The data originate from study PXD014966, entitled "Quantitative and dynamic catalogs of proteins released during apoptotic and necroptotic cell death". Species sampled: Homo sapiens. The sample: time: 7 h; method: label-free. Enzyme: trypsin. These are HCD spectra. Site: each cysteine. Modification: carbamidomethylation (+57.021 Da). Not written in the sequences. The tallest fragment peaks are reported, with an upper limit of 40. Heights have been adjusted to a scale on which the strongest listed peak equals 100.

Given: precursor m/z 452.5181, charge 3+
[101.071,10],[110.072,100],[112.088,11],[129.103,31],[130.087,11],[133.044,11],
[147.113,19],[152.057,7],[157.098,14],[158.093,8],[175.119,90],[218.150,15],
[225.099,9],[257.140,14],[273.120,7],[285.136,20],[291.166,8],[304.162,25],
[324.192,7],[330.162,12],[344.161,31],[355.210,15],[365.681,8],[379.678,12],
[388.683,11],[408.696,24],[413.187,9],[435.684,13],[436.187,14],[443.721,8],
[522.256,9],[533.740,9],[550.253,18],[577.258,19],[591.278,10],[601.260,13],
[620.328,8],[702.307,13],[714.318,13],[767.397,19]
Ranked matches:
1. CESHQHGSEER | near certain
PTMs: only the fixed ones; Molecular formula: C51H78N20O22S; Calculated mass: 1354.5320 Da; Precursor error: +0.3 ppm; Explained intensity: 42%
Peaks accounted for: imm Q = 101.07; imm H = 110.07; imm R-NH3 = 112.09; a1 = 133.04; y1-NH3 = 158.09; y1 = 175.12; y2 = 304.16; y9^2 = 533.74; y5 = 577.26; y6 = 714.32